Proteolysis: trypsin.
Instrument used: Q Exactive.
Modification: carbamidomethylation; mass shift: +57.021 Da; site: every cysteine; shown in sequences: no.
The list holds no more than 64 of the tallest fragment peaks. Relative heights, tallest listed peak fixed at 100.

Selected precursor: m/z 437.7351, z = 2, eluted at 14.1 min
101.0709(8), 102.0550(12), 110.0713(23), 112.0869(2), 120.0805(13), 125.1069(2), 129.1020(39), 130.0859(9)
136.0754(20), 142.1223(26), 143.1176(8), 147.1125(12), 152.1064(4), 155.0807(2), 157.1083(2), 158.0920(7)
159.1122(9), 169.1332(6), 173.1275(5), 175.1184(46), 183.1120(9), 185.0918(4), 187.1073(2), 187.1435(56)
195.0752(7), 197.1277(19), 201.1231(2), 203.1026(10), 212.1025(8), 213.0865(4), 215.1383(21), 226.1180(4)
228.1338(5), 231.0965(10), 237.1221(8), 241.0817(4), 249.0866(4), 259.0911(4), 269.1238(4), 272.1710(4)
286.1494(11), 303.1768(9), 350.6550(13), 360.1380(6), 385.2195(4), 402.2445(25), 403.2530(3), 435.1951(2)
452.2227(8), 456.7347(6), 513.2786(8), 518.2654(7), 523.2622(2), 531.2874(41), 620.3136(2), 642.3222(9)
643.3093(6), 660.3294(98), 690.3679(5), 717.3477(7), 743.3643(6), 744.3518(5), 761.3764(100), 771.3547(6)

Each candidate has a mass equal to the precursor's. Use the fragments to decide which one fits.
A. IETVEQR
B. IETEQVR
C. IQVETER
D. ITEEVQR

D (ITEEVQR). Compare the matched b and y ions: 4 for A, 4 for B, 2 for C and 7 for D.

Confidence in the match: almost certain, 99%
Peak identities: 761.3764: y6 | 660.3294: y5 | 187.1435: a2 | 175.1184: y1 | 531.2874: y4 | 402.2445: y3 | 215.1383: b2 | 197.1277: b2-H2O | 102.0550: imm(E) | 286.1494: y2-NH3 | 203.1026: int. TE-CO | 231.0965: int. TE | 642.3222: y5-H2O | 303.1768: y2 | 101.0709: imm(Q) | 513.2786: y4-H2O | 158.0920: y1-NH3 | 743.3643: y6-H2O | 360.1380: int. TEE | 228.1338: int. VQ | 744.3518: y6-NH3 | 385.2195: y3-NH3 | 213.0865: int. TE-H2O | 259.0911: int. EE | 241.0817: int. EE-H2O | 112.0869: imm(R-NH3) | 157.1083: y1-H2O